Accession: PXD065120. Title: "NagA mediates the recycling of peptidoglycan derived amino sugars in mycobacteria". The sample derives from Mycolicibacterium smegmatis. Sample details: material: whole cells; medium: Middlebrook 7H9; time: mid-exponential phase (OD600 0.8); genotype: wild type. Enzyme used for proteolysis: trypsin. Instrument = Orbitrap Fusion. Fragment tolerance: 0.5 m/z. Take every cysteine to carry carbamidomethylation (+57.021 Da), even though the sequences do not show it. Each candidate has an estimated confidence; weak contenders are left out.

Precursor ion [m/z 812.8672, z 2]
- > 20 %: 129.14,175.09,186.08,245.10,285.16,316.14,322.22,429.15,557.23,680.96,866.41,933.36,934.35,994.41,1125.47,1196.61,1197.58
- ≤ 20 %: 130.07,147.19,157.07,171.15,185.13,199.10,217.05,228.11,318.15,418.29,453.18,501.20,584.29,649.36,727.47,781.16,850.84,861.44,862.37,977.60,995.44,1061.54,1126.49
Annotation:
ion	m/z
y1-H2O	157.07
y1	175.09
a2	217.05
b2	245.10
b3	316.14
b4	429.15
y3	453.18
y7	866.41
y8	994.41
y8 M+1	995.44
y9	1125.47
y9 M+1	1126.49
y10	1196.61
y10 M+1	1197.58
Peptide: DEAIAMQGQEVYDR - confident, 99%
Chemical formula: C67H105N19O26S | Bonds covered: 8 of 13 | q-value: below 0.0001 | Protein: Methoxy mycolic acid synthase 1 (MSMEG_0913, A0QQX8) | Location: 251-264 | Neutral mass: 1623.720 Da